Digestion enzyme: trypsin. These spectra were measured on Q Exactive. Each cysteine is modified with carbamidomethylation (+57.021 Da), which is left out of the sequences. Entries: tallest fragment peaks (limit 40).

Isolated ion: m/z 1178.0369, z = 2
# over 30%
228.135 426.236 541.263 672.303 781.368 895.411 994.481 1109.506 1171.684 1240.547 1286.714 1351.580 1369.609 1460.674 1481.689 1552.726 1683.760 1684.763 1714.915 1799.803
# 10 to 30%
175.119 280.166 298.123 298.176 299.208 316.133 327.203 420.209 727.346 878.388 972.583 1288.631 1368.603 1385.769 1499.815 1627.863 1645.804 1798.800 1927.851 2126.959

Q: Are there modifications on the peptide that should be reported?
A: No.

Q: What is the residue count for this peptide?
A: It has 20 residues.

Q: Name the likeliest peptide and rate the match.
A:
- MPSLQDMALQMDVNPNTMYR - 0.99

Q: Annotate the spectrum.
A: 994.481 -> y8; 781.368 -> y6; 1481.689 -> y12; 1552.726 -> y13; 1240.547 -> y10; 895.411 -> y7; 1109.506 -> y9; 1351.580 -> y11-NH3; 1684.763 -> y14 M+1; 541.263 -> internal PSLQD; 1799.803 -> y15 M+1; 1683.760 -> y14; 426.236 -> internal PSLQ; 672.303 -> b6; 1368.603 -> y11; 1798.800 -> y15; 316.133 -> b3; 2126.959 -> y18; 280.166 -> internal PSL-H2O; 878.388 -> y7-NH3; 175.119 -> y1; 298.123 -> b3-H2O; 298.176 -> internal PSL